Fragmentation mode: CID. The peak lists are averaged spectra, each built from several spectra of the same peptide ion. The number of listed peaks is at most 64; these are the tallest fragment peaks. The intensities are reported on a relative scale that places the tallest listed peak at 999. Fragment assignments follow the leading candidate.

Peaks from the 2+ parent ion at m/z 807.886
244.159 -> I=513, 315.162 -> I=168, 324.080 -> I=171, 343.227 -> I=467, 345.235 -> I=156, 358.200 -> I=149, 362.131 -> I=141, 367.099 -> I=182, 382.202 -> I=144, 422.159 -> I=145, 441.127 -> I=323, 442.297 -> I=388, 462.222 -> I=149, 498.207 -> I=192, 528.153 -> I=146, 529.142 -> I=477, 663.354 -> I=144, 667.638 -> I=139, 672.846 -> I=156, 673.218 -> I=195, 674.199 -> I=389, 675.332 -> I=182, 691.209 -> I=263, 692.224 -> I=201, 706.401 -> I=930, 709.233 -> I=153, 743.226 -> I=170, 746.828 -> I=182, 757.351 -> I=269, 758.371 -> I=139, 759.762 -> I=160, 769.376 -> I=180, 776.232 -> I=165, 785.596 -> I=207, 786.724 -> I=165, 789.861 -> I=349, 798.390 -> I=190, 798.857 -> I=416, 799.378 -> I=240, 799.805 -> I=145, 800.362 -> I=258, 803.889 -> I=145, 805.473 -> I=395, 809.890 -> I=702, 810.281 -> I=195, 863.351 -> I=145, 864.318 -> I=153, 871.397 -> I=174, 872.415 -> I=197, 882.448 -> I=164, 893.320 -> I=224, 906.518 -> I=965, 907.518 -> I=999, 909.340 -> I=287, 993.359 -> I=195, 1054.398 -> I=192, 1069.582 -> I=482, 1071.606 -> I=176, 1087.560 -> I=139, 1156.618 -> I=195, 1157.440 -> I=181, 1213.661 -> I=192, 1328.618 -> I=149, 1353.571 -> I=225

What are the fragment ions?
244.159 y2; 343.227 y3; 442.297 y4; 706.401 y6; 805.473 y7; 906.518 y8; 1069.582 y9; 1156.618 y10; 1213.661 y11; 709.233 b7; 810.281 b8; 909.340 b9; 441.127 b5-H2O; 528.153 b6-H2O; 529.142 b6-NH3; 691.209 b7-H2O; 692.224 b7-NH3; 993.359 b10-NH3; 1353.571 b13-H2O; 798.857 p-H2O^2; 799.378 p-NH3^2; 907.518 y8 iso1

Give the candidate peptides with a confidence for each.
DNGDGSYTVTYVVPK - very high

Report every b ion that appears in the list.
b7, b8 and b9.